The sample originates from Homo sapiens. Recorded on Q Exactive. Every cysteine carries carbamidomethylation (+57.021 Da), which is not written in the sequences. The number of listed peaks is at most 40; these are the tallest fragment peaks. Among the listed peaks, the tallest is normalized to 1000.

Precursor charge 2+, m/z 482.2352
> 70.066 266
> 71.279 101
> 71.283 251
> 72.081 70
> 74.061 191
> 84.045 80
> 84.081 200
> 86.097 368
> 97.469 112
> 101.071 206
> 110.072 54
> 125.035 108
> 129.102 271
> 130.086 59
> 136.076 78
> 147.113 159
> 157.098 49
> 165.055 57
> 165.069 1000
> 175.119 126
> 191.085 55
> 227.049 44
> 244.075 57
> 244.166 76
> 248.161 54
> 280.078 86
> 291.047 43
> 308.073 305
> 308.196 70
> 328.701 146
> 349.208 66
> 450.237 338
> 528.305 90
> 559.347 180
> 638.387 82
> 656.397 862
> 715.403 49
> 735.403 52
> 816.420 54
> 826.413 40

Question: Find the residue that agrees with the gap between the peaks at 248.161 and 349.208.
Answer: The peaks are 101.047 apart, matching threonine (T) with residue mass 101.048.

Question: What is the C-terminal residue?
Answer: K = lysine.

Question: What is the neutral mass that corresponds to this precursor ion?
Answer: 962.456 Da [(m/z − 1.00728) × 2].

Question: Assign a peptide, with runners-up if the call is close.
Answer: {"M[+15.9949]CPPLTTK": 0.99}

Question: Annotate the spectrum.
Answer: 70.066 imm. P; 74.061 imm. T; 84.081 imm. K-NH3; 86.097 imm. L/I; 129.102 y1-H2O; 130.086 y1-NH3; 147.113 y1; 244.075 b2-CH4SO; 248.161 y2; 280.078 a2; 308.073 b2; 308.196 int(PPL); 328.701 y6^2; 349.208 y3; 450.237 p-CH4SO^2; 559.347 y5; 638.387 y6-H2O; 656.397 y6; 816.420 y7

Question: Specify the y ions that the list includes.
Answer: y1, y2, y3, y5, y6 and y7.

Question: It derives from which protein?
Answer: WD repeat-containing protein 11 (WDR11, Q9BZH6), residues 472 to 479.

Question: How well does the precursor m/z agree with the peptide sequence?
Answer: From the calculated m/z, 482.2355, an error of -0.7 ppm follows.

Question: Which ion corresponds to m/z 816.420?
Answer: m/z 816.420 is assigned as y7, that is, the last 7 residues (CPPLTTK), charge 1+.